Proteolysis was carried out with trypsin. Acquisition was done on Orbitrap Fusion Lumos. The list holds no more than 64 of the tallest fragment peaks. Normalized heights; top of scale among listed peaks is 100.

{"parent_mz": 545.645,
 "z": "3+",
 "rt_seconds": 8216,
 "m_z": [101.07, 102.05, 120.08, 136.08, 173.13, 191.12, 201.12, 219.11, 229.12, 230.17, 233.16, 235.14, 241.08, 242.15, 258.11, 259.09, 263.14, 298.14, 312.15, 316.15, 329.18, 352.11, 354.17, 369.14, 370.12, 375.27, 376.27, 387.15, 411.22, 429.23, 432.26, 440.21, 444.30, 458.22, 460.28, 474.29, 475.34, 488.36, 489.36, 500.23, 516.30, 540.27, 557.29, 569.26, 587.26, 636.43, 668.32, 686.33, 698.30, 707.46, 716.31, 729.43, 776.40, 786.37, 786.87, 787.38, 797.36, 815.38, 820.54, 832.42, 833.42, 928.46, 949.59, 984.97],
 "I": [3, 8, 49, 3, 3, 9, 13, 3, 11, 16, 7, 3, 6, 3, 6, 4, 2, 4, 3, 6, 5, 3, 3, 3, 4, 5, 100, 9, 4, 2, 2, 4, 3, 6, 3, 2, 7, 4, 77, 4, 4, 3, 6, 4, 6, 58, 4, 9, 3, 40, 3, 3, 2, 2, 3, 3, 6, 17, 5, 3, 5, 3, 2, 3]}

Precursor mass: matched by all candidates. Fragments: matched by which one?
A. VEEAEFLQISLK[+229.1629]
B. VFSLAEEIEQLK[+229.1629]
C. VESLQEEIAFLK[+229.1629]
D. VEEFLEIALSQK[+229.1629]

C - VESLQEEIAFLK[+229.1629]. b and y ions matched: 3 for A, 2 for B, 13 for C and 2 for D.

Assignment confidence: 0.99
Identified fragments: 376.27 is y1 | 489.36 is y2 | 636.43 is y3 | 707.46 is y4 | 820.54 is y5 | 949.59 is y6 | 229.12 is b2 | 316.15 is b3 | 429.23 is b4 | 557.29 is b5 | 686.33 is b6 | 815.38 is b7 | 928.46 is b8 | 298.14 is b3-H2O | 411.22 is b4-H2O | 540.27 is b5-NH3 | 668.32 is b6-H2O | 797.36 is b7-H2O | 201.12 is a2 | 787.38 is a7 | 191.12 is internal AF-CO | 219.11 is internal AF | 241.08 is internal EE-H2O | 242.15 is internal LQ | 258.11 is internal QE | 259.09 is internal EE | 329.18 is internal SLQ | 369.14 is internal QEE-H2O | 387.15 is internal QEE | 458.22 is internal ESLQ | 500.23 is internal LQEE | 101.07 is Imm-Q | 102.05 is Imm-E | 120.08 is Imm-F | 230.17 is cleaved tag